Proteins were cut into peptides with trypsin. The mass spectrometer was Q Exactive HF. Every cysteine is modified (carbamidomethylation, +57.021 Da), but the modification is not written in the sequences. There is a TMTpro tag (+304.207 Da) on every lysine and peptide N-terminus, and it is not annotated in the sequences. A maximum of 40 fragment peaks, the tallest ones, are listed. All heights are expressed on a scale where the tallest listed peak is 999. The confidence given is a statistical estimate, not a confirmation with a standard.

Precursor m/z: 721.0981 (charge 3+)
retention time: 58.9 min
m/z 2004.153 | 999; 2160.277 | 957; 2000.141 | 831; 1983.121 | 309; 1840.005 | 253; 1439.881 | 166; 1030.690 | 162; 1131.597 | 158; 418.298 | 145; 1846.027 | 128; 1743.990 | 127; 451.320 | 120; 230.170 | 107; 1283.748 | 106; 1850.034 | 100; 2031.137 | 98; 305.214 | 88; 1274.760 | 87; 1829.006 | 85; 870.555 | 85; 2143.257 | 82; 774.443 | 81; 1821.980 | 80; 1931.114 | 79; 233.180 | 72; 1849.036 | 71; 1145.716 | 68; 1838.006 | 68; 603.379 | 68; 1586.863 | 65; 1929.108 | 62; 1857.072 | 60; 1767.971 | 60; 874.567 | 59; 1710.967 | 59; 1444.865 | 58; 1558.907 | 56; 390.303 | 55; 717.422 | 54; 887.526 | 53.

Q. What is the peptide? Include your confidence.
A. LGQNGIEDFKK, probability 0.99

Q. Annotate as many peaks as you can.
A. 305.21 (intact tag), 390.30 (a1), 418.30 (b1), 451.32 (y1), 603.38 (b3), 717.42 (b4), 774.44 (b5), 887.53 (b6), 1030.69 (y3), 1131.60 (b8), 1145.72 (y4), 1274.76 (y5), 1444.87 (y7), 1558.91 (y8), 1710.97 (b10), 1743.99 (y10)

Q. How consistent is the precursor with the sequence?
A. The calculated m/z comes out at 721.0981, for an error of 0.0 ppm.